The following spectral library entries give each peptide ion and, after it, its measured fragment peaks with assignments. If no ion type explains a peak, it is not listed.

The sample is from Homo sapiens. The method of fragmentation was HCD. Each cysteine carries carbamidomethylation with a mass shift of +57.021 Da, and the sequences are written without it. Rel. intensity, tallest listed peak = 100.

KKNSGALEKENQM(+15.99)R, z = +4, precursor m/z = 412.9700
129.104; 100 (b2²⁺)
175.121; 48 (y1)
258.158; 19 (y2-CH4SO)
285.159; 16 (b6-NH3²⁺)
314.176; 18 (ALE internal)
322.158; 17 (y2)
355.181; 17 (y8³⁺)
379.206; 23 (y6-CH4SO²⁺)
386.218; 20 (y3-CH4SO)
408.714; 38 (precursor-NH3⁴⁺)
408.964; 36 (precursor-NH3⁴⁺ isotope)
411.201; 27 (y6²⁺)
443.730; 24 (y7-CH4SO²⁺)
450.217; 18 (y3)
466.720; 51 (y7-H2O²⁺)
475.726; 62 (y7²⁺)
500.268; 78 (y8-CH4SO²⁺)
523.760; 13 (y8-NH3²⁺)
532.268; 93 (y8²⁺)
535.785; 24 (y9-CH4SO²⁺)
564.259; 27 (y4)
567.790; 20 (y9²⁺)
569.312; 29 (b6-NH3)
586.337; 20 (b6)
596.298; 22 (y10²⁺)
629.307; 48 (y5-CH4SO)
693.305; 35 (y5)
757.406; 23 (y6-CH4SO)
821.403; 22 (y6)
Confidence: 0.99

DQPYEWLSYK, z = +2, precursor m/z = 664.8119
101.071; 13 (imm. Q)
102.055; 8 (imm. E)
129.102; 100 (y1-H2O)
130.086; 15 (y1-NH3)
136.076; 95 (imm. Y)
147.112; 53 (y1)
159.091; 7 (imm. W)
216.098; 8 (a2)
226.081; 23 (b2-H2O)
227.066; 46 (b2-NH3)
244.092; 78 (b2)
310.176; 15 (y2)
390.165; 59 (PYE internal)
397.208; 46 (y3)
510.291; 24 (y4)
543.270; 15 (y8²⁺)
576.242; 13 (PYEW internal)
696.369; 26 (y5)
825.406; 38 (y6)
988.464; 27 (y7)
1085.518; 36 (y8)
Confidence: 0.99

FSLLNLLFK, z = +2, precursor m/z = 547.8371
120.081; 100 (imm. F)
129.102; 7 (y1-H2O)
130.086; 2 (y1-NH3)
147.113; 7 (y1)
173.129; 6 (SL-CO internal)
199.181; 5 (LL-CO internal)
200.141; 2 (LN-CO internal)
201.123; 3 (SL internal)
207.114; 42 (a2)
217.098; 6 (b2-H2O)
227.175; 2 (LL internal)
228.134; 10 (LN internal)
235.108; 23 (b2)
294.182; 22 (y2)
330.181; 12 (b3-H2O)
341.220; 27 (LLN internal)
348.191; 1 (b3)
407.267; 15 (y3)
454.305; 11 (LLNL internal)
488.286; 3 (NLLF internal)
520.348; 4 (y4)
634.393; 29 (y5)
747.478; 48 (y6)
860.563; 42 (y7)
947.596; 48 (y8)
Confidence: 0.99